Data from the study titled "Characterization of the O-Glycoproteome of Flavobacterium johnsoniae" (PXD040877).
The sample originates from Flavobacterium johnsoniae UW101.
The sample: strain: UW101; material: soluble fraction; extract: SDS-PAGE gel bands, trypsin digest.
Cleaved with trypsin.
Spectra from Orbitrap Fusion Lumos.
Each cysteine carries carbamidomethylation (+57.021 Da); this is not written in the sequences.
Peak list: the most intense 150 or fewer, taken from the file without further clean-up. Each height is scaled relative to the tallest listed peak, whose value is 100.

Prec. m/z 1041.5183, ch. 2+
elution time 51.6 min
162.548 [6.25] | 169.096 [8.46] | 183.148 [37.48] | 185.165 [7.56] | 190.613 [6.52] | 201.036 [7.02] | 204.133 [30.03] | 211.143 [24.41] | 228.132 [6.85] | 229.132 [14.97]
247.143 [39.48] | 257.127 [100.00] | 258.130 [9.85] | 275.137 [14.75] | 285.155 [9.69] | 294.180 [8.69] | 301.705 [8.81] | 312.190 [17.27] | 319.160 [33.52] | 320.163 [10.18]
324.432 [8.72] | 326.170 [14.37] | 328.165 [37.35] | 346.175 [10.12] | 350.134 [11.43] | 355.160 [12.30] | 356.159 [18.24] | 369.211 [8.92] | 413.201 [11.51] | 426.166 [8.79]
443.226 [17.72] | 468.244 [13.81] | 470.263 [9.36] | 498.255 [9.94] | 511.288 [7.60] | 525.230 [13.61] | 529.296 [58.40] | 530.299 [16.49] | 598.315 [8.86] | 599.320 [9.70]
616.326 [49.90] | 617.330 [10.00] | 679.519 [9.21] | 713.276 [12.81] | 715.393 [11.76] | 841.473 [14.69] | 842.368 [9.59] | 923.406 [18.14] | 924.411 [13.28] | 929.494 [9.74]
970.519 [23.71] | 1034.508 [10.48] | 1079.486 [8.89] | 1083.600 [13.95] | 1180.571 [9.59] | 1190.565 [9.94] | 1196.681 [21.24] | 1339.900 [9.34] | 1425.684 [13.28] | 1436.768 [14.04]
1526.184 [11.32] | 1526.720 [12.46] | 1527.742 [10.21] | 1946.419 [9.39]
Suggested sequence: (+26.02)-FTAPITGEYFDVVSPIDGK - 0.85
Mods: an acetaldehyde adduct on the N-terminus
Calculated monoisotopic mass: 2081.0357 Da
Error: -6.6 ppm
Matched intensity: 65%
Bonds covered: 11 of 18
Source protein: Aldehyde dehydrogenase (Fjoh_2967, A5FFM7)
Observed mass: 2081.022 Da
Residues the ladder does not order: F1-T2, G7-F10, D11-V12, P15-I16, G18-K19
Fragment assignments:
  169.096 internal AP
  183.148 internal PI-CO
  204.133 y2
  211.143 internal PI
  247.143 a2
  257.127 b2-H2O
  258.130 b2-H2O isotope
  275.137 b2
  294.180 internal PIT-H2O
  312.190 internal PIT
  319.160 y3
  320.163 y3 isotope
  326.170 internal PID
  328.165 b3-H2O
  346.175 b3
  350.134 internal GEY
  369.211 internal PITG
  413.201 internal SPID
  426.166 internal YFD
  443.226 b4
  498.255 internal PITGE
  511.288 y5-H2O
  525.230 internal YFDV
  529.296 y5
  530.299 y5 isotope
  598.315 y6-H2O
  616.326 y6
  617.330 y6 isotope
  715.393 y7
  929.494 y9
  1425.684 y13
  1526.720 y14